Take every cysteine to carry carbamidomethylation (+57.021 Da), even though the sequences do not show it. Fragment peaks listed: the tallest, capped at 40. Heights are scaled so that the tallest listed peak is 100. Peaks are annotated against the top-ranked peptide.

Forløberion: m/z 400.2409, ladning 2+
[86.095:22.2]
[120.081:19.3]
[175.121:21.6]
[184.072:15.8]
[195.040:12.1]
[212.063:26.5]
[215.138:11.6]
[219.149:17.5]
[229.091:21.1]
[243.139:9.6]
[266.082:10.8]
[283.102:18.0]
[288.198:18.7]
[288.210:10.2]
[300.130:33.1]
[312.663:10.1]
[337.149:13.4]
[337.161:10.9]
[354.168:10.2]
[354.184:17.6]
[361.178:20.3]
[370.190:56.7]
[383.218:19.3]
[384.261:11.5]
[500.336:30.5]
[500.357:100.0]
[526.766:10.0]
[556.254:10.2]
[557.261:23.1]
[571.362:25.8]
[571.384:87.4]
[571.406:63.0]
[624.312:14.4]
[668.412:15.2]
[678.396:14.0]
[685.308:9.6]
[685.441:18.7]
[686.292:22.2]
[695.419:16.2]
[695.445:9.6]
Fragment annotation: 86.10 is imm L/I | 175.12 is y1 | 212.06 is b2-17 | 229.09 is b2 | 283.10 is b3-17 | 288.20 is y2 | 300.13 is b3 | 384.26 is y3-17 | 500.36 is y4 | 571.38 is y5 | 668.41 is y6-17 | 685.44 is y6
Leading candidate: NNAVLLR
Match confidence: 98%
Mods: none | Formula: C34H62N12O10 | Monoisotopic mass: 798.4712 Da | Precursor mass error: -4.9 ppm | Explained intensity: 43% | Bonds covered: 5 of 6 | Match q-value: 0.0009 | Protein match: Enoyl-CoA delta isomerase 2 (ECI2, O75521) | Location: 219-225

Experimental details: The material is from Homo sapiens. Experimental condition: material: induced pluripotent stem cells; strain: 32R1-P32. Peptides were generated by digestion with trypsin. Which instrument? TripleTOF 5600.